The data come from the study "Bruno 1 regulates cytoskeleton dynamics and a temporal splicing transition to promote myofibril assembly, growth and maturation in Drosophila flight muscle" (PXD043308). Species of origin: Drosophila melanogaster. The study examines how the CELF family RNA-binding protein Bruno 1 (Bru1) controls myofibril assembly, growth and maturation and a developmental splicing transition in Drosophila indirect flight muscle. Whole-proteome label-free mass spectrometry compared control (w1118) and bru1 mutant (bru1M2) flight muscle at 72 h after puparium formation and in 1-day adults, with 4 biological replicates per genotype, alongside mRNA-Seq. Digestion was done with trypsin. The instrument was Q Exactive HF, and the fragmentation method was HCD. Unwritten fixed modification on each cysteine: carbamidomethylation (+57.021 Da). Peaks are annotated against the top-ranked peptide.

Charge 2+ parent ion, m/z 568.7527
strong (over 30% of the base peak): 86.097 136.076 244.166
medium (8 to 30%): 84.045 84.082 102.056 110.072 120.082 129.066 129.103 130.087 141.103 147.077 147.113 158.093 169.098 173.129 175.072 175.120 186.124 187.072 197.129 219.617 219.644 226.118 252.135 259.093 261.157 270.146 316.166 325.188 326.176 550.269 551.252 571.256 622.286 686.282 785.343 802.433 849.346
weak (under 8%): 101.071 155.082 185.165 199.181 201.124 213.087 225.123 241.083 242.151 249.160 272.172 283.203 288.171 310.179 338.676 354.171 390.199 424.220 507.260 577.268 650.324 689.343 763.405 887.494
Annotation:
m/z 147.113: y1 +K
m/z 310.179: y2 +Y
m/z 424.220: y3 +N
m/z 571.256: y4 +M[Oxidation]
m/z 686.282: y5 +D
m/z 849.346: y6 +Y
m/z 175.072: b2 +SS
m/z 129.103: y1-18
m/z 130.087: y1-17
m/z 507.260: y4-64
m/z 622.286: y5-64
m/z 785.343: y6-64
m/z 270.146: b3-18
m/z 147.077: a2
m/z 84.082: Imm-K-17
m/z 86.097: Imm-L/I
m/z 136.076: Imm-Y
Peptide: SSLYDM[Oxidation]NYK
Conf.: near certain, 99%
PTMs: oxidation on M6
Elemental formula: C49H73N11O18S
Calculated mass: 1135.4856 Da
Precursor mass error: +4.6 ppm
Explained intensity: 44%
Bonds covered: 7 of 8
Order not shown by the fragments: none